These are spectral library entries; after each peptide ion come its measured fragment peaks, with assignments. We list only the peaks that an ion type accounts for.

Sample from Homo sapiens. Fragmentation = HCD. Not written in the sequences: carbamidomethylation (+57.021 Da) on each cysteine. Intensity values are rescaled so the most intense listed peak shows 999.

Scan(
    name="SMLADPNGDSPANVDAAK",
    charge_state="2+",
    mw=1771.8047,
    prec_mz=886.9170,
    mz_values=[129.102, 130.086, 143.081, 147.112, 157.133, 184.107, 185.092, 185.128, 191.084, 212.102, 213.087, 218.149, 219.079, 283.140, 289.187, 300.155, 332.164, 382.207, 384.152, 403.200, 404.214, 471.182, 497.234, 503.277, 617.321, 688.353, 785.415, 872.446, 1044.494, 1158.529, 1255.588],
    intensity_values=[95, 90, 492, 125, 62, 71, 69, 171, 862, 125, 49, 75, 999, 107, 100, 383, 457, 76, 187, 82, 232, 65, 122, 96, 149, 67, 479, 223, 117, 110, 156],
    annotation=["y1-H2O", "y1-NH3", "int. AA", "y1", "int. LA-CO", "int. PN-CO", "int. SP", "int. LA", "a2", "int. PN", "int. DP", "y2", "b2", "int. PAN", "y3", "int. LAD", "b3", "int. PANV", "int. DPNG", "b4", "y4", "int. PNGDS", "int. PANVD", "y5", "y6", "y7", "y8", "y9", "y11", "y12", "y13"]
)
Est. probability: 90%

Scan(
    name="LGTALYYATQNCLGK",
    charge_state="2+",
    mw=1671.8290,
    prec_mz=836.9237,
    mz_values=[129.102, 136.076, 147.112, 171.113, 204.135, 212.103, 230.113, 254.150, 272.160, 315.203, 325.187, 343.199, 348.191, 428.288, 438.269, 456.287, 477.250, 591.287, 601.334, 719.350, 820.403, 891.440, 1054.500, 1200.537, 1217.562, 1330.630],
    intensity_values=[229, 236, 115, 62, 157, 247, 177, 301, 240, 134, 340, 325, 166, 142, 109, 97, 188, 285, 114, 154, 316, 565, 999, 103, 771, 169],
    annotation=["y1-H2O", "immonium Y", "y1", "b2", "y2", "int. GTA-H2O", "int. GTA", "b3-H2O", "b3", "a4", "b4-H2O", "b4", "int. ALY", "a5", "b5-H2O", "b5", "y4", "y5", "b6-H2O", "y6", "y7", "y8", "y9", "y10-NH3", "y10", "y11"]
)
Est. probability: 99%

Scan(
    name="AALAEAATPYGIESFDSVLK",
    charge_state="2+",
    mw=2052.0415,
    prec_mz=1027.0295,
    mz_values=[115.087, 120.081, 129.102, 143.082, 147.113, 226.118, 244.130, 254.113, 256.165, 260.197, 272.124, 299.207, 314.170, 318.145, 327.203, 343.161, 385.208, 428.250, 431.229, 438.236, 446.298, 456.245, 499.288, 527.281, 560.271, 561.323, 647.304, 708.391, 795.424, 924.469, 1094.572, 1354.688, 1455.732],
    intensity_values=[150, 113, 124, 226, 179, 100, 112, 119, 999, 170, 702, 127, 188, 302, 427, 394, 272, 210, 196, 98, 204, 347, 186, 244, 246, 191, 118, 196, 292, 230, 187, 450, 155],
    annotation=["a2", "immonium F", "y1-H2O", "b2", "y1", "int. AAT-H2O", "int. AAT", "int. AEA-H2O", "b3", "y2", "int. AEA", "a4", "int. LAE", "int. PYG", "b4", "int. AEAA", "int. ALAE", "a5", "int. PYGI", "b5-H2O", "y4", "b5", "a6", "b6", "int. PYGIE", "y5", "int. PYGIES", "y6", "y7", "y8", "y10", "y12", "y13"]
)
Est. probability: 99%

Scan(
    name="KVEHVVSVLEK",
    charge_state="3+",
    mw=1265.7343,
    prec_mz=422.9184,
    mz_values=[110.072, 129.102, 130.087, 147.113, 239.127, 247.640, 258.145, 276.155, 366.177, 381.713, 389.239, 417.244, 455.772, 477.245, 488.309, 494.273, 575.341, 593.340, 674.411, 773.481],
    intensity_values=[399, 999, 448, 563, 120, 141, 312, 313, 261, 134, 264, 396, 144, 515, 211, 791, 936, 258, 614, 159],
    annotation=["immonium H", "y1-H2O", "y1-NH3", "y1", "b4-NH3^2", "b4^2", "y2-H2O", "y2", "int. VEH", "b7-NH3^2", "y3", "parent-NH3^3", "y8^2", "b4-NH3", "y4", "b4", "y5", "b5", "y6", "y7"]
)
Est. probability: 99%

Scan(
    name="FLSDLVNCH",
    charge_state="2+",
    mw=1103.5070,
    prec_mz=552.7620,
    mz_values=[110.072, 120.081, 156.077, 173.129, 183.113, 201.124, 214.120, 229.118, 233.165, 261.160, 298.096, 316.107, 316.150, 374.146, 413.125, 415.217, 430.150, 512.191, 529.215, 642.301, 757.330, 827.333, 844.363, 957.453],
    intensity_values=[133, 999, 253, 63, 18, 206, 14, 80, 775, 187, 54, 133, 90, 14, 53, 38, 227, 16, 130, 132, 43, 58, 273, 13],
    annotation=["immonium H", "immonium F", "y1", "int. LS-CO", "int. LS-H2O", "int. LS", "int. VN", "int. DL", "a2", "b2", "y2-H2O", "y2", "int. LSD", "int. VNC", "y3-NH3", "int. SDLV", "y3", "y4-NH3", "y4", "y5", "y6", "y7-NH3", "y7", "y8"]
)
Est. probability: 99%

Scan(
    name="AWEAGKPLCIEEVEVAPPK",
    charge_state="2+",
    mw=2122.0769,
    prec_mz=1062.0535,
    mz_values=[129.101, 147.111, 159.091, 169.097, 186.123, 226.155, 229.117, 230.129, 244.165, 257.160, 258.123, 316.128, 323.207, 341.218, 371.175, 386.202, 387.166, 412.254, 458.201, 484.258, 515.224, 613.302, 640.366, 643.321, 692.830, 742.342, 804.935, 997.522, 1013.488, 1126.570, 1270.628, 1383.709, 1384.652, 1480.769, 1483.725, 1612.768, 1665.875, 1711.828, 1782.871],
    intensity_values=[157, 37, 42, 36, 122, 54, 29, 94, 286, 86, 349, 25, 31, 999, 88, 46, 229, 128, 62, 38, 42, 77, 32, 38, 59, 113, 26, 34, 30, 38, 33, 25, 61, 287, 27, 75, 26, 51, 82],
    annotation=["y1-H2O", "y1", "immonium W", "int. AP", "int. GK", "y2-H2O", "int. EV", "a2", "y2", "int. AGK", "b2", "int. WE", "y3-H2O", "y3", "int. PLC", "int. EAGK", "b3", "y4", "b4", "int. PLCI", "b5", "int. PLCIE", "y6", "b6", "b12^2", "int. PLCIEE", "y14^2", "y9", "b9", "b10", "y11", "y12", "b12", "y13", "b13", "b14", "y15", "b15", "b16"]
)
Est. probability: 99%